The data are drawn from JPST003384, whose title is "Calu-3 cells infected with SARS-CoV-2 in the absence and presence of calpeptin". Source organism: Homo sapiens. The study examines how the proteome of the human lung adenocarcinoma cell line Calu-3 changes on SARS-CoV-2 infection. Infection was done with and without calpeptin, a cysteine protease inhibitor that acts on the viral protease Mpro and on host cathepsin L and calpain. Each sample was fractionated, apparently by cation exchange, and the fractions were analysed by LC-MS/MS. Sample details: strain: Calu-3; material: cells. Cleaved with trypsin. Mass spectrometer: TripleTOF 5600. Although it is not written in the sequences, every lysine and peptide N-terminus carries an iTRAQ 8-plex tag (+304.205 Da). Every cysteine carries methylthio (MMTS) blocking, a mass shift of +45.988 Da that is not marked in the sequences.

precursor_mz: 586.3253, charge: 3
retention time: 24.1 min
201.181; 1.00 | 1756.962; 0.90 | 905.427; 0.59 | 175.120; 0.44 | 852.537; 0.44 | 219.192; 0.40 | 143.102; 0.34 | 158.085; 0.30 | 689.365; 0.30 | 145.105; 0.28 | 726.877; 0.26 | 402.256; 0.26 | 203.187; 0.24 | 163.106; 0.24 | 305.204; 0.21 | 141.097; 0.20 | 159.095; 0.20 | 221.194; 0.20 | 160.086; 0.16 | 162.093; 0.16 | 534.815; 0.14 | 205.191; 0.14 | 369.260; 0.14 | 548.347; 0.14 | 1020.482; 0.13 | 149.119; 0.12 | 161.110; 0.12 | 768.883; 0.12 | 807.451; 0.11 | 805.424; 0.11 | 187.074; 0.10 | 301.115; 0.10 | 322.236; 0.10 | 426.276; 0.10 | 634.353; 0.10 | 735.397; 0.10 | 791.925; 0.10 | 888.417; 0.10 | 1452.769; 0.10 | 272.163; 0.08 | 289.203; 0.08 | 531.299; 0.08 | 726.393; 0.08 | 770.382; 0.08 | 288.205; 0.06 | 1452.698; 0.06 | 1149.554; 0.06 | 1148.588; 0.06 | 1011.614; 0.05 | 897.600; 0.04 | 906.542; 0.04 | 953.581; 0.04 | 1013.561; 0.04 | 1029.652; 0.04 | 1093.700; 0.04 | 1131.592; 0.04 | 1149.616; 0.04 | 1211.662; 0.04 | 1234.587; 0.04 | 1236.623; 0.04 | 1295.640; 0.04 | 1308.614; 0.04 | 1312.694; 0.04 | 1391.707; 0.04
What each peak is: y1 175.120 | y2 288.205 | int. GEN 301.115 | b1 2+ 369.260 | b4 2+ 534.815 | y6 689.365 | b8-H2O 2+ 726.393 | b8-NH3 2+ 726.877 | b8 2+ 735.397 | b9 2+ 791.925 | b2 852.537 | y8-NH3 888.417 | y8 905.427 | b8-NH3 1452.769 | precursor 1756.962
Match: KDSETGENIR - firm
Elemental formula: C59[13C]14H125N21[15N]2O26 | Theoretical neutral mass: 1755.9576 Da | Mass error: -2.0 ppm | Share of listed intensity explained: 36% | Source protein: Stress-70 protein, mitochondrial (HSPA9, P38646) | Measured neutral mass: 1755.954 Da | Order not shown by the fragments: S3-E4, T5-N8